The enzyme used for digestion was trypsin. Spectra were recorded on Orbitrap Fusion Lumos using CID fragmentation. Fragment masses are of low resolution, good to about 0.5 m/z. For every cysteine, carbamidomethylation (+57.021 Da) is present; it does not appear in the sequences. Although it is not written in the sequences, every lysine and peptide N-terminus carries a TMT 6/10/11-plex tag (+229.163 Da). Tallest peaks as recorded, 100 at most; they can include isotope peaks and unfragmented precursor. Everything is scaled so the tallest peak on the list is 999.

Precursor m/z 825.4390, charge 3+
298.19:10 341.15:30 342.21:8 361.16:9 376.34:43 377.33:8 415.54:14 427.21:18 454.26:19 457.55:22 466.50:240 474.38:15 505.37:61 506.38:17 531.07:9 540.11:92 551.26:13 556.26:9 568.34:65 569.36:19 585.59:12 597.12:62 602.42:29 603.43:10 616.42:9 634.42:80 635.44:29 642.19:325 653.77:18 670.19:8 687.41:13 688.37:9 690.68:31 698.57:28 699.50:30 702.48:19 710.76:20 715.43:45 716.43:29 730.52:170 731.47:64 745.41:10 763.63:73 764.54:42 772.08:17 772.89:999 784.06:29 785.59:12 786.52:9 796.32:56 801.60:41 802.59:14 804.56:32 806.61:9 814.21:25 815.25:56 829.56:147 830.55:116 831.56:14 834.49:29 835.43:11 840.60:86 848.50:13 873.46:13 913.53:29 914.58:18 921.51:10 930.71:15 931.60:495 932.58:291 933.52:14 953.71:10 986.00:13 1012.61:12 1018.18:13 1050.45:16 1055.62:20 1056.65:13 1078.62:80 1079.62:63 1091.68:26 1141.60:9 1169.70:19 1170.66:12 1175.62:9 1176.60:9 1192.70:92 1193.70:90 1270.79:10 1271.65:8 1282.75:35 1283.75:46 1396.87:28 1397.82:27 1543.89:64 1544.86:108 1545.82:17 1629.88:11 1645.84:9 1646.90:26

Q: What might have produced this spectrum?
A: MLQQVPENINFPAEEEK [very strong, 99%]

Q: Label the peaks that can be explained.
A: 376.34 [y1], 377.33 [y1 isotope], 466.50 [y6 2+], 505.37 [y2], 506.38 [y2 isotope], 540.11 [y7 2+], 597.12 [y8 2+], 602.42 [b3], 603.43 [b3 isotope], 634.42 [y3], 635.44 [y3 isotope], 642.19 [b9 2+], 730.52 [b4], 731.47 [b4 isotope], 772.89 [b11 2+], 801.60 [a5], 829.56 [b5], 834.49 [y5], 835.43 [y5 isotope], 913.53 [y6-H2O], 914.58 [y6-H2O isotope], 931.60 [y6], 932.58 [y6 isotope], 1055.62 [b7], 1056.65 [b7 isotope], 1078.62 [y7], 1079.62 [y7 isotope], 1192.70 [y8], 1282.75 [b9], 1396.87 [b10], 1397.82 [b10 isotope], 1543.89 [b11]

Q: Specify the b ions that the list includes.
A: b3, b4, b5, b7, b9, b10 and b11.

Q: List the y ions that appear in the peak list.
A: y1, y2, y3, y5, y6, y7 and y8.

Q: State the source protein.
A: Isoleucine--tRNA ligase, cytoplasmic (IARS1, P41252), residues 1 to 17.